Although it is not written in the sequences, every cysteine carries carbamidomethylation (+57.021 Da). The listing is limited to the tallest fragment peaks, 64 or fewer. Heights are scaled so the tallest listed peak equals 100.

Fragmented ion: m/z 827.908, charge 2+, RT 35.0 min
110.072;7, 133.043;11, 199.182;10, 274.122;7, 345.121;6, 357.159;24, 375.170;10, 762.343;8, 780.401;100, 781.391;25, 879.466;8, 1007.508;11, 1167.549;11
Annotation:
133.04 → Imm-C(cam)
274.12 → internal-CL
357.16 → b3-H2O
375.17 → b3
762.34 → y13-H2O 2+
780.40 → y7
879.47 → y8
1007.51 → y9
1167.55 → y10
Sequence: ITCLCQVPQNAANR[Label:13C(6)15N(4)] - 90%
PTMs: a heavy SILAC label on R14; Theoretical neutral mass: 1653.7955 Da; Bonds covered: 5 of 13; Protein: Alanine--tRNA ligase, cytoplasmic (AARS1, P49588); Location: 899-912; Stretches of unproven order: I1-C3, P8-R14

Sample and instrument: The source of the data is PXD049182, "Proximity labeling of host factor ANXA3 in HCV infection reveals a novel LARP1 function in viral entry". Conditions of this sample: organism: Homo sapiens; hepatitis C virus; strain: Huh7.5; material: cell lysate streptavidin pull-down; extract: biotinylated proteins, streptavidin enrichment, in-gel trypsin digest. For digestion, trypsin was used. Measured on Q Exactive (HCD).